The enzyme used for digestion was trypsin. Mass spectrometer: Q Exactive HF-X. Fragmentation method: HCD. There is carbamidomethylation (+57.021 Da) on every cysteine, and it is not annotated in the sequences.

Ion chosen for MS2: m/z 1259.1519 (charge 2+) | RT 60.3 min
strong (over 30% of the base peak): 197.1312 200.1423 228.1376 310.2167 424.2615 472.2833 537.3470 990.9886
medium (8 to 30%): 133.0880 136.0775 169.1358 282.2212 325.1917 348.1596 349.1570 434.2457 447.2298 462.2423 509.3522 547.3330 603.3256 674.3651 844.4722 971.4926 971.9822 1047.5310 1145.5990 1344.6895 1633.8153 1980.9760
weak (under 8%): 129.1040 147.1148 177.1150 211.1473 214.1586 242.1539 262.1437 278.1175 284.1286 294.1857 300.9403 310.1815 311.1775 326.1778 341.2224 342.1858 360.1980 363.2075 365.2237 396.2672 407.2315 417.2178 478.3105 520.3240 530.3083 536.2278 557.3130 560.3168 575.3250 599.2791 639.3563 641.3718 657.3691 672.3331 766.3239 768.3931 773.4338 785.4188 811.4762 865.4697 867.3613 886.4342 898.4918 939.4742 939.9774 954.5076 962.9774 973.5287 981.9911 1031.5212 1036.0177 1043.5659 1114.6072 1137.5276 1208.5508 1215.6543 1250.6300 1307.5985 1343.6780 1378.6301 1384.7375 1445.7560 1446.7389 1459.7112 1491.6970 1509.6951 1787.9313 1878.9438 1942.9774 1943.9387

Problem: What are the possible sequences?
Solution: NIPVIPSYGMTETAAQAVAMPLDK
Conf.: 90%

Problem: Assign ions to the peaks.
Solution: 129.1040 -> y1-H2O+, 136.0775 -> immonium Y, 147.1148 -> y1+, 169.1358 -> internal PV-CO, 197.1312 -> internal PV, 200.1423 -> a2+, 211.1473 -> internal IP, 228.1376 -> b2+, 242.1539 -> internal AVA, 262.1437 -> y2+, 310.2167 -> internal IPV, 325.1917 -> b3+, 326.1778 -> internal PLD, 348.1596 -> internal PSY, 396.2672 -> a4+, 407.2315 -> b4-NH3+, 424.2615 -> b4+, 472.2833 -> y4+, 509.3522 -> a5+, 520.3240 -> b5-NH3+, 536.2278 -> internal PSYGM, 537.3470 -> b5+, 603.3256 -> y5+, 657.3691 -> internal PVIPSY, 674.3651 -> y6+, 773.4338 -> y7+, 844.4722 -> y8+, 981.9911 -> y19-H2O++, 990.9886 -> y19++, 1043.5659 -> y10+, 1047.5310 -> y20++, 1114.6072 -> y11+, 1145.5990 -> y22++, 1215.6543 -> y12+, 1445.7560 -> y14+, 1633.8153 -> y16+, 1980.9760 -> y19+

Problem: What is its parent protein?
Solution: 2-succinylbenzoate--CoA ligase (menE, A0A291KHQ6, Brochothrix thermosphacta), residues 282 to 305.

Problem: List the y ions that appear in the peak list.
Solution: y1, y2, y4, y5, y6, y7, y8, y10, y11, y12, y14, y16, y19, y20 and y22.

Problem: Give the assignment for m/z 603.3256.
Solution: The m/z 603.3256 peak is y5+, meaning the last 5 residues (MPLDK), charge 1+.

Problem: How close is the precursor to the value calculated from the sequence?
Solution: Calculated m/z 1259.1400 implies an error of +9.4 ppm.